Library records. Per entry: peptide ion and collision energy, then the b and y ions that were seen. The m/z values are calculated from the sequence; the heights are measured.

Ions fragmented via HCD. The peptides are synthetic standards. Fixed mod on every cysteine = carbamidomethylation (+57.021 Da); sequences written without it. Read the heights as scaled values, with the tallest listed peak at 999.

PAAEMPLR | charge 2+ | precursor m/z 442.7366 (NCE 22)
169.097	461	b2
175.119	46	y1
240.134	158	b3
288.203	3	y2
323.173	16	y5^2
358.692	8	y6^2
369.177	137	b4
385.256	175	y3
394.210	8	y7^2
500.217	70	b5
516.296	263	y4
645.339	247	y5
710.354	13	b7
716.376	999	y6
787.413	595	y7

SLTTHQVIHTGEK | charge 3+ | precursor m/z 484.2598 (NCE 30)
147.113	224	y1
201.123	322	b2
286.145	95	y5^2
333.177	50	y3
434.225	322	y4
524.780	438	y9^2
571.283	252	y5
575.304	235	y10^2
625.828	999	y11^2
652.833	45	b12^2
668.336	59	b6
682.370	126	y12^2
684.367	126	y6
767.405	89	b7
783.436	98	y7
911.495	131	y8
1048.553	60	y9

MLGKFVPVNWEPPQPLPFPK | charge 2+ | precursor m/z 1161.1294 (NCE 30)
244.166	298	y2
245.132	97	b2
430.248	182	b4
488.287	307	y4
577.317	319	b5
676.385	999	b6
698.424	215	y6
872.506	67	b8
923.535	50	y8
986.549	35	b9
1020.588	819	y9
1039.550	69	b18^2
1149.630	123	y10
1301.671	121	b11
1335.710	62	y11
1449.753	106	y12
1645.874	487	y14
1744.942	35	y15

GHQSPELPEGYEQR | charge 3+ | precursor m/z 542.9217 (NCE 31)
175.119	77	y1
195.088	73	b2
254.119	52	b5^2
303.178	98	y2
318.640	54	b6^2
323.146	109	b3
375.182	56	b7^2
410.178	197	b4
423.709	23	b8^2
432.220	48	y3
439.704	999	y7^2
496.246	26	y8^2
595.283	61	y4
636.274	519	b6
652.305	457	y5
749.358	350	b7
781.348	279	y6
878.400	575	y7